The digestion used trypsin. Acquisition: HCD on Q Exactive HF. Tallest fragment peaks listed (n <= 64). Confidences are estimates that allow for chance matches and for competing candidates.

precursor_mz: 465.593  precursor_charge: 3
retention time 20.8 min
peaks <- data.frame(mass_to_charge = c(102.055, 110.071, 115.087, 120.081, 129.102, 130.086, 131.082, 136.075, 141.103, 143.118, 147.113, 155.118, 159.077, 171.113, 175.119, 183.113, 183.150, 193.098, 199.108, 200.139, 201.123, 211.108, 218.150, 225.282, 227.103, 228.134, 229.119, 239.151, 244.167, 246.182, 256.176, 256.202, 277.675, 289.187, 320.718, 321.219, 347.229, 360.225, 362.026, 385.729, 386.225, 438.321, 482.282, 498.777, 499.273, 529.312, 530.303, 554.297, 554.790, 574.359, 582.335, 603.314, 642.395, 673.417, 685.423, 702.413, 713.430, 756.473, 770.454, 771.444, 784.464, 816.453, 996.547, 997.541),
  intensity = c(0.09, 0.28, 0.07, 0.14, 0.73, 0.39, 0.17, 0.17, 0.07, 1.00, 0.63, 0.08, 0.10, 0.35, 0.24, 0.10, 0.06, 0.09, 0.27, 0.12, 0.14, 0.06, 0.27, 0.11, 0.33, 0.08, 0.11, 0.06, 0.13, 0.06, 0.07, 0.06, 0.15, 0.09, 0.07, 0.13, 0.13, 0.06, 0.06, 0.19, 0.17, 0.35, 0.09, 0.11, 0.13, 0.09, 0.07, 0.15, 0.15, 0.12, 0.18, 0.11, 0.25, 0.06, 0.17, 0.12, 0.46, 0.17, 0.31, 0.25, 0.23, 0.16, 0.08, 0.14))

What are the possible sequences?
VAVEPEPAKNAAAK
Assignment confidence: 99%

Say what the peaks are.
y(1) +K at 147.113, y(2) +A at 218.150, y(3) +A at 289.187, y(4) +A at 360.225, y(8) at 770.454, y(8)++ at 385.729, y(10) +PE at 996.547, y(10)++ at 498.777, b(2) +VA at 171.113, y(1)-H2O at 129.102, y(1)-NH3 at 130.086, y(2)-H2O at 200.139, y(2)-NH3 at 201.123, y(11)-H2O++ at 554.297, y(11)-NH3++ at 554.790, a(2) at 143.118, E immonium at 102.055

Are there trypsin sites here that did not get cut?
Yes, 1; the enzyme did not cut after K9.